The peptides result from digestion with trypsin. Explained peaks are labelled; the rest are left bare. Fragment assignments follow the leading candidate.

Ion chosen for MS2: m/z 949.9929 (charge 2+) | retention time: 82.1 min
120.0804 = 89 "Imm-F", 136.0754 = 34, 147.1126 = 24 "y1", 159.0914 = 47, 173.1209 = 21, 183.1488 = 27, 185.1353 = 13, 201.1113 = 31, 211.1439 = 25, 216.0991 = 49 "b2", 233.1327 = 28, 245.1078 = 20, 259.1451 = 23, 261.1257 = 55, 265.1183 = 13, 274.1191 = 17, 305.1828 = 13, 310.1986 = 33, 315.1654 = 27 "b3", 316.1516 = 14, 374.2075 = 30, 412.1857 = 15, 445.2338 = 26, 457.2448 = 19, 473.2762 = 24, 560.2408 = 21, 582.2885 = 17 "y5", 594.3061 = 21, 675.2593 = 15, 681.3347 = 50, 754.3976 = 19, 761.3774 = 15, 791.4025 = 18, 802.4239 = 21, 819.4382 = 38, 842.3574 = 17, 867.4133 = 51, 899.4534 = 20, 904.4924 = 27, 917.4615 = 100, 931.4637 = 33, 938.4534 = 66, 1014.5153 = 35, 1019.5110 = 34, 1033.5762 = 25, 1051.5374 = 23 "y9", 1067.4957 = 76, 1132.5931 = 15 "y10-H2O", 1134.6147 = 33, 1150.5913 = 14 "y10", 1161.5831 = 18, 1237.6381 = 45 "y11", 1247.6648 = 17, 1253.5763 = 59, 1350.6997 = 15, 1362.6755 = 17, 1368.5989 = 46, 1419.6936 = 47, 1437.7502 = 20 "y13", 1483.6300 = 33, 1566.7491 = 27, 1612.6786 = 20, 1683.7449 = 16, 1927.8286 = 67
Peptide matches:
  SQVFSLSVNEILSSFNK (99%)
Elemental formula: C85H135N21O28 | Calculated monoisotopic mass: 1897.9785 Da | Matched intensity: 16% | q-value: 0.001
Probable co-eluting peptide: YPIVSIEDPFAEDDWEAWSHFYK (3+), giving 374.2075 = b3, 457.2448 = y3, 473.2762 = b4, 681.3347 = y5, 867.4133 = y6, 917.4615 = b8, 938.4534 = y7, 1014.5153 = b9, 1067.4957 = y8, 1161.5831 = b10, 1253.5763 = y9, 1368.5989 = y10, 1483.6300 = y11, 1927.8286 = y15